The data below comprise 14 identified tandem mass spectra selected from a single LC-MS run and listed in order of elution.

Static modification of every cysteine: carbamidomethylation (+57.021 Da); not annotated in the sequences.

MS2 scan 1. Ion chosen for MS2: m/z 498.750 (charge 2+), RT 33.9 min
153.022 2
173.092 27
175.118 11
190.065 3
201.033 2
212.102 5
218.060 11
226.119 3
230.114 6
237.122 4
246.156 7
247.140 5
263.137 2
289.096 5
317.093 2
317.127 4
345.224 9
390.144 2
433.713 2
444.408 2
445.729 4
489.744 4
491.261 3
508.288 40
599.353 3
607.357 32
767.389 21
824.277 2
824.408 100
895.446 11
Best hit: TAGCVYVAR (prob. 99%)
Mods: only the fixed ones
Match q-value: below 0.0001
From protein: Ferredoxin oxidoreductase beta subunit (forB2, O67230)
Residues the ladder does not order: none
Annotated peaks: [(173.092, "b2"), (175.118, "y1"), (190.065, "GC-CO internal"), (212.102, "b3-H2O"), (218.060, "GC internal"), (230.114, "b3"), (246.156, "y2"), (263.137, "VY internal"), (289.096, "AGC internal"), (317.127, "GCV internal"), (345.224, "y3"), (390.144, "b4"), (489.744, "precursor-H2O^2+"), (491.261, "y4-NH3"), (508.288, "y4"), (607.357, "y5"), (767.389, "y6"), (824.408, "y7"), (895.446, "y8")]

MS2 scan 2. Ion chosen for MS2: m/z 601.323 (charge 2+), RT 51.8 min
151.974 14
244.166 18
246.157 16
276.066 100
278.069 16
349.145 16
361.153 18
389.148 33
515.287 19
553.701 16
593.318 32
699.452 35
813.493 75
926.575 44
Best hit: CDINVSIRPK (prob. 90%)
Mods: only the fixed ones
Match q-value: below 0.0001
From protein: Aspartyl/glutamyl-tRNA(Asn/Gln) amidotransferase subunit B (gatB, O66766)
Residues the ladder does not order: C1-D2, V5-R8, P9-K10
Annotated peaks: [(244.166, "y2"), (276.066, "b2"), (361.153, "a3"), (389.148, "b3"), (699.452, "y6"), (813.493, "y7"), (926.575, "y8")]

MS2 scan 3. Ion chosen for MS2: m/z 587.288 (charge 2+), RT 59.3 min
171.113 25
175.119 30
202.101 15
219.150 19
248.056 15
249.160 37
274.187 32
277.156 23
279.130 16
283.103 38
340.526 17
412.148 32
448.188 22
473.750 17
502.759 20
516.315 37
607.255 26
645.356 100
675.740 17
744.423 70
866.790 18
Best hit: EGNEVEIEVR (prob. 99%)
Mods: none
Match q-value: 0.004
From protein: Aminomethyltransferase (gcvT, O67441)
Residues the ladder does not order: E1-E4, I7-E8
Annotated peaks: [(175.119, "y1"), (274.187, "y2"), (283.103, "b3-H2O"), (412.148, "b4-H2O"), (516.315, "y4"), (645.356, "y5"), (744.423, "y6")]

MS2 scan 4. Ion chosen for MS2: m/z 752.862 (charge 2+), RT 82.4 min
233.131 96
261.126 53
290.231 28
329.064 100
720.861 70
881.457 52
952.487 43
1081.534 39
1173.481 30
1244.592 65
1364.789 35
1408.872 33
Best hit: M[Oxidation]LYEAFKECGIK (prob. 90%)
Mods: oxidation on M1
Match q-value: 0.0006
From protein: Succinyl-CoA ligase beta subunit (sucC1, O67330)
Residues the ladder does not order: M1-L2, F6-K12
Annotated peaks: [(233.131, "a2"), (261.126, "b2"), (720.861, "precursor-CH4SO^2+"), (881.457, "y7"), (952.487, "y8"), (1081.534, "y9"), (1244.592, "y10")]

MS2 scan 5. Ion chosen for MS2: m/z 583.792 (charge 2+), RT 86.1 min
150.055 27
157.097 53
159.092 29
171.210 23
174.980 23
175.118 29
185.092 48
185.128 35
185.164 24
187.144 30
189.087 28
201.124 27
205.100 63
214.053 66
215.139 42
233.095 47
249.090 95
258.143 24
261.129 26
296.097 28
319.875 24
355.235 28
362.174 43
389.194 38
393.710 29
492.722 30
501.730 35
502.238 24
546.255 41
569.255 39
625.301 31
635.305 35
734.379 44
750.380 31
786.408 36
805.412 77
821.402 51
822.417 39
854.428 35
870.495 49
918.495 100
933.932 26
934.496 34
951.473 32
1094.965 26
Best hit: TM[Oxidation]LAVVEMEK (prob. 90%)
Mods: oxidation on M2
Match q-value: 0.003
From protein: Phosphoenolpyruvate synthase (ppsA, O67899)
Residues the ladder does not order: T1-M2, V6-K10
Annotated peaks: [(185.092, "b2-CH4SO"), (249.090, "b2"), (258.143, "y2-H2O"), (362.174, "b3"), (635.305, "y5"), (734.379, "y6"), (805.412, "y7"), (918.495, "y8")]

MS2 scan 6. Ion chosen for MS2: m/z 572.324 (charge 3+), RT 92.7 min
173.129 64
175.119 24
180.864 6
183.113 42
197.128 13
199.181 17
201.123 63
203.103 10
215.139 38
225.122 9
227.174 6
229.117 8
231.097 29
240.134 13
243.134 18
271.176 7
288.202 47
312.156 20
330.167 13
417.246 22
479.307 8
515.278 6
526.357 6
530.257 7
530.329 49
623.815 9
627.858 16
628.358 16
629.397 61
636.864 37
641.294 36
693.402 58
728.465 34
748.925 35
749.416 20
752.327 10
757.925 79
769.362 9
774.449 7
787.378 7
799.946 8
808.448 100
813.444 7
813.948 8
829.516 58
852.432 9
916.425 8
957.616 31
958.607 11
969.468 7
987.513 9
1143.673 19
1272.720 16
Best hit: VTEIEGEKTVVIELR (prob. 99%)
Mods: none
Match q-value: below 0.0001
From protein: RNA-binding protein KhpA (khpA, O66524)
Residues the ladder does not order: G6-E7
Annotated peaks: [(173.129, "a2"), (175.119, "y1"), (183.113, "b2-H2O"), (201.123, "b2"), (203.103, "TE-CO internal"), (215.139, "EI-CO internal"), (225.122, "EI-H2O internal"), (231.097, "TE internal"), (243.134, "EI internal"), (271.176, "y2-NH3"), (288.202, "y2"), (312.156, "b3-H2O"), (330.167, "b3"), (417.246, "y3"), (479.307, "y8^2+"), (530.329, "y4"), (627.858, "y11-H2O^2+"), (628.358, "y11-H2O^2+ M+1"), (629.397, "y5"), (636.864, "y11^2+"), (693.402, "y12^2+"), (728.465, "y6"), (748.925, "y13-H2O^2+"), (749.416, "y13-NH3^2+"), (757.925, "y13^2+"), (799.946, "y14-NH3^2+"), (808.448, "y14^2+"), (829.516, "y7"), (957.616, "y8"), (987.513, "b9"), (1143.673, "y10"), (1272.720, "y11")]

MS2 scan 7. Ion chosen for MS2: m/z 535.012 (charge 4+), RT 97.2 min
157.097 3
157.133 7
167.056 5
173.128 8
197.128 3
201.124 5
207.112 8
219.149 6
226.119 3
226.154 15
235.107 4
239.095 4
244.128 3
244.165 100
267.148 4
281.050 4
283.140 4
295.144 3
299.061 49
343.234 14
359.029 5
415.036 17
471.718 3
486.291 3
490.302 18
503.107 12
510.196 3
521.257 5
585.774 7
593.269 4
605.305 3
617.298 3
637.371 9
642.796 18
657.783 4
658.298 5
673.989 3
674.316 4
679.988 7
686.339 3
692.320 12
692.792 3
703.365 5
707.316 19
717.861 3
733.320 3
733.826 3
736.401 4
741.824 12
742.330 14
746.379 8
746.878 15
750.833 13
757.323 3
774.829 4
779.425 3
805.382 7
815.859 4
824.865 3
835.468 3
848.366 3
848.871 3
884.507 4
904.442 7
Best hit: VGDKEEFVHENESFFVPK (prob. 99%)
Mods: none
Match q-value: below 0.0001
From protein: mannose-1-phosphate guanylyltransferase (xanB, O66852)
Residues the ladder does not order: D3-E6, F7-V8, P17-K18
Annotated peaks: [(157.097, "b2"), (197.128, "VP internal"), (207.112, "SF-CO internal"), (226.154, "y2-H2O"), (235.107, "SF internal"), (244.128, "a3"), (244.165, "y2"), (267.148, "FF-CO internal"), (295.144, "FF internal"), (343.234, "y3"), (490.302, "y4"), (510.196, "HENE internal"), (521.257, "b9^2+"), (585.774, "b10^2+"), (617.298, "y10^2+"), (637.371, "y5"), (642.796, "b11^2+"), (658.298, "b6"), (679.988, "y17^3+"), (707.316, "b12^2+"), (741.824, "b13-H2O^2+"), (742.330, "b13-H2O^2+ M+1"), (750.833, "b13^2+"), (815.859, "b14-NH3^2+"), (904.442, "b8")]

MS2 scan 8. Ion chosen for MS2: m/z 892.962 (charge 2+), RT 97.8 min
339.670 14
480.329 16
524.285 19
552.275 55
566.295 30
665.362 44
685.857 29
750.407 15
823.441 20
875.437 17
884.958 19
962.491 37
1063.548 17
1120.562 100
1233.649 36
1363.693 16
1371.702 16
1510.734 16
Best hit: TLAEHIGTPDIASGFQK (prob. 99%)
Mods: none
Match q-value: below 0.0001
From protein: Isocitrate dehydrogenase [NADP] (icd, O67480)
Residues the ladder does not order: T1-E4, P9-D10, I11-A12, S13-G14, Q16-K17
Annotated peaks: [(524.285, "a5"), (552.275, "b5"), (566.295, "y5"), (665.362, "b6"), (685.857, "y13^2+"), (750.407, "y7"), (823.441, "b8"), (962.491, "y9"), (1063.548, "y10"), (1120.562, "y11"), (1233.649, "y12"), (1363.693, "b14"), (1510.734, "b15")]

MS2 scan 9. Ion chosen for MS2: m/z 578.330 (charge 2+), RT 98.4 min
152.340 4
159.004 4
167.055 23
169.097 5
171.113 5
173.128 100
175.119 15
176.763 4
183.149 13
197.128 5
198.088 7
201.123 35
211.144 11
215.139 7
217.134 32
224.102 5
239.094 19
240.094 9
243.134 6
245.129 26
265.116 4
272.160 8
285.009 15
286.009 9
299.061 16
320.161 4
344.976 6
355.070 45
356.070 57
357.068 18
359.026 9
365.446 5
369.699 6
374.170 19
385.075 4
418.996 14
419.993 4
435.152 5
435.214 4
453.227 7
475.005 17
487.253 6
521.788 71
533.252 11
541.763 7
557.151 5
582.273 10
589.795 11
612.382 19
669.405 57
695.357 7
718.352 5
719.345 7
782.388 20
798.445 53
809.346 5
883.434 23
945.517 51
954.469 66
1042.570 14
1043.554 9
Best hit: IPFEGPIAGVR (prob. 99%)
Mods: none
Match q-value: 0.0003
From protein: Polyribonucleotide nucleotidyltransferase (pnp, O66593)
Residues the ladder does not order: P6-V10
Annotated peaks: [(175.119, "y1"), (183.149, "a2"), (211.144, "b2"), (374.170, "PFE internal"), (487.253, "b4"), (521.788, "y10^2+"), (612.382, "y6"), (669.405, "y7"), (798.445, "y8"), (945.517, "y9"), (1042.570, "y10")]
Probably mixed in: TVATSIEMFR [z=2] - b2 201.123, b3 272.160, y3 453.227, y4 582.273, y5 695.357, y6 782.388, y7 883.434, y8 954.469

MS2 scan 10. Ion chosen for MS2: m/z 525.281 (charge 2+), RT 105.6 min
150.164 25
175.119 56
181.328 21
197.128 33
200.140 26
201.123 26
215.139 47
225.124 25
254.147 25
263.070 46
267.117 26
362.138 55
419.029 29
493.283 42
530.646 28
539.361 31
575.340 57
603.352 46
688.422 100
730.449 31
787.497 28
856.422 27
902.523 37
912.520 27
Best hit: M[Oxidation]DVISELVK (prob. 99%)
Mods: oxidation on M1
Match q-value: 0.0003
From protein: Probable 2,3-bisphosphoglycerate-independent phosphoglycerate mutase (apgM, O66820)
Residues the ladder does not order: S5-K9
Annotated peaks: [(263.070, "b2"), (362.138, "b3"), (493.283, "precursor-CH4SO^2+"), (575.340, "y5"), (688.422, "y6"), (787.497, "y7"), (902.523, "y8")]

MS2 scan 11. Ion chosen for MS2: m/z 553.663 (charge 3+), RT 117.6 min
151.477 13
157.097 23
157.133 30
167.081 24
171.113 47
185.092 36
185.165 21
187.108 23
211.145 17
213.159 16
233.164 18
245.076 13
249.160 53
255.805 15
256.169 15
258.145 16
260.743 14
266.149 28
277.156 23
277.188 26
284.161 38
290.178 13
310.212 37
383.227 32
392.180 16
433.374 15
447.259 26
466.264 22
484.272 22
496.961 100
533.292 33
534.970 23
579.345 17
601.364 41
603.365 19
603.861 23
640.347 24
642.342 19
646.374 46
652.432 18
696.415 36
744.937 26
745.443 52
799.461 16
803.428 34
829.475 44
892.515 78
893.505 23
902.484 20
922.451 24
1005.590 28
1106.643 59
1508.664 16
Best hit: VAPSVVTIFVIKEEK (prob. 99%)
Mods: none
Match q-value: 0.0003
From protein: Periplasmic serine protease (htrA, O67436)
Residues the ladder does not order: V1-A2, S4-V5, K12-K15
Annotated peaks: [(171.113, "b2"), (258.145, "y2-H2O"), (266.149, "PSV-H2O internal"), (284.161, "PSV internal"), (383.227, "PSVV internal"), (496.961, "y13^3+"), (533.292, "y4"), (603.365, "y10^2+"), (603.861, "y10^2+ M+1"), (646.374, "y5"), (696.415, "y12^2+"), (744.937, "y13^2+"), (745.443, "y6"), (892.515, "y7"), (1005.590, "y8"), (1106.643, "y9")]

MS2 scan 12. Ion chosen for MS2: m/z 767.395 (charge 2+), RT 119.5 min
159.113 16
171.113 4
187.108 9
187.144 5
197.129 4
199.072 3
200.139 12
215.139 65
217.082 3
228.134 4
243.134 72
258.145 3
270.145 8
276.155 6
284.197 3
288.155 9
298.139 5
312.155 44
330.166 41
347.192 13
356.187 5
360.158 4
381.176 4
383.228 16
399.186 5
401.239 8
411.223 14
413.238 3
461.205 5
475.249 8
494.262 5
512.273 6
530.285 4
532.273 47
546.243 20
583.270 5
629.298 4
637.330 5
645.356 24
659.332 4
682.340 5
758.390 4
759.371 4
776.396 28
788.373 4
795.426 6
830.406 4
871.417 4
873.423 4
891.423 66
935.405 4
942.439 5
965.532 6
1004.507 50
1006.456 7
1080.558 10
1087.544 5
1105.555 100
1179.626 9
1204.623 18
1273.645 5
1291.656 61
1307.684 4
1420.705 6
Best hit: LESVTLDMLGQAEK (prob. 99%)
Mods: none
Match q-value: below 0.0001
From protein: Chaperonin GroEL (groEL, O67943)
Residues the ladder does not order: E13-K14
Annotated peaks: [(159.113, "SV-CO internal"), (171.113, "LG internal"), (187.108, "SV internal"), (199.072, "ES-H2O internal"), (215.139, "a2"), (217.082, "ES internal"), (243.134, "b2"), (258.145, "y2-H2O"), (270.145, "SVT-H2O internal"), (276.155, "y2"), (288.155, "SVT internal"), (312.155, "b3-H2O"), (330.166, "b3"), (347.192, "y3"), (360.158, "LDM internal"), (401.239, "SVTL internal"), (411.223, "b4-H2O"), (461.205, "TLDM internal"), (475.249, "y4"), (512.273, "b5-H2O"), (530.285, "b5"), (532.273, "y5"), (637.330, "y12-H2O^2+"), (645.356, "y6"), (758.390, "b7"), (759.371, "y7-NH3"), (776.396, "y7"), (871.417, "b8-H2O"), (891.423, "y8"), (1004.507, "y9"), (1087.544, "y10-H2O"), (1105.555, "y10"), (1204.623, "y11"), (1273.645, "y12-H2O"), (1291.656, "y12"), (1420.705, "y13")]

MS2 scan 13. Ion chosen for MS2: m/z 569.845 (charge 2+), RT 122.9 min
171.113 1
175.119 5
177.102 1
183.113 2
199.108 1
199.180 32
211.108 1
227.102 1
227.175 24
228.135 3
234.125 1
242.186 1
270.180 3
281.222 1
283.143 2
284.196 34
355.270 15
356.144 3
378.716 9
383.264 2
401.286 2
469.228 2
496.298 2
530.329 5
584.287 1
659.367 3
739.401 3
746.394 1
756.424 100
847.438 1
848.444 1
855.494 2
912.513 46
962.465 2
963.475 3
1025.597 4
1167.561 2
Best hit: LLGVPEEILR (prob. 99%)
Mods: none
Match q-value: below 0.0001
From protein: GMP synthase [glutamine-hydrolyzing] (guaA, O66601)
Residues the ladder does not order: none
Annotated peaks: [(171.113, "LG internal"), (175.119, "y1"), (199.108, "PE-CO internal"), (199.180, "a2"), (227.102, "PE internal"), (227.175, "b2"), (270.180, "LGV internal"), (284.196, "b3"), (355.270, "a4"), (356.144, "PEE internal"), (378.716, "y6^2+"), (383.264, "b4"), (401.286, "y3"), (469.228, "PEEI internal"), (530.329, "y4"), (659.367, "y5"), (739.401, "y6-NH3"), (756.424, "y6"), (855.494, "y7"), (912.513, "y8"), (1025.597, "y9")]

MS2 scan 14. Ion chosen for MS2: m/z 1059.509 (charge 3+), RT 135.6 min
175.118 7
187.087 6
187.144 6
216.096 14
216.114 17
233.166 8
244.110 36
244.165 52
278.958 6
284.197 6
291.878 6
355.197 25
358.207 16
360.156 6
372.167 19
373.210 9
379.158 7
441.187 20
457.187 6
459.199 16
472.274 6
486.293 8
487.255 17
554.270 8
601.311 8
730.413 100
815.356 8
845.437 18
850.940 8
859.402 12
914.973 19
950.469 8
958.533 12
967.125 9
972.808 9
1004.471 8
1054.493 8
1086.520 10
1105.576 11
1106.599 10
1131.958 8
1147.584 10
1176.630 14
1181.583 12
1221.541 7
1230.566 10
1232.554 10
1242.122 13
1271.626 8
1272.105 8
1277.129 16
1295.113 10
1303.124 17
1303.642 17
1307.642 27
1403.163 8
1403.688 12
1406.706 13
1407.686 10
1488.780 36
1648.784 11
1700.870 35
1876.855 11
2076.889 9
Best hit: GWQSINESDM[Oxidation]LAKPDPNTAFIDPFIEPK (prob. 99%)
Mods: oxidation on M10
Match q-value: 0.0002
From protein: Glutamine synthetase (glnA, O66514)
Residues the ladder does not order: G1-W2, N6-E7, S8-A12, P14-D15, P16-T18, P23-F24, P27-K28
Annotated peaks: [(216.096, "QS internal"), (216.114, "a2"), (244.110, "b2"), (244.165, "y2"), (355.197, "y3-H2O"), (360.156, "DPF internal"), (372.167, "b3"), (373.210, "y3"), (441.187, "b4-H2O"), (459.199, "b4"), (486.293, "y4"), (487.255, "PFIE internal"), (554.270, "b5-H2O"), (730.413, "y6"), (815.356, "b7"), (845.437, "y7"), (850.940, "y15^2+"), (914.973, "y16^2+"), (958.533, "y8"), (1105.576, "y9"), (1176.630, "y10"), (1181.583, "y21^2+"), (1303.124, "y23^2+"), (1403.163, "y25^2+"), (1488.780, "y13"), (1700.870, "y15")]

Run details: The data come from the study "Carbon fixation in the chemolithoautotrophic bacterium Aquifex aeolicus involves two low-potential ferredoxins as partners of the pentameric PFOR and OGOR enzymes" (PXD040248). The sample was obtained from Aquifex aeolicus. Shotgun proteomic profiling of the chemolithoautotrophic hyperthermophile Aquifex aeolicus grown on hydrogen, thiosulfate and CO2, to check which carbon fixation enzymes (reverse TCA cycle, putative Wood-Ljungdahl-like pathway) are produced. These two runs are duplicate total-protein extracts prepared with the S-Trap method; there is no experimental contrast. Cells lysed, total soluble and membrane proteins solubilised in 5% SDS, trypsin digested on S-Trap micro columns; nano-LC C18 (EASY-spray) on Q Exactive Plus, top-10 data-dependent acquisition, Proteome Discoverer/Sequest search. Sample details: strain: VF5; material: cells; medium: SME mineral medium with H2/CO2 and thiosulfate; time: late exponential phase; extract: soluble fraction. The proteins had been digested by trypsin. Fragmented using HCD.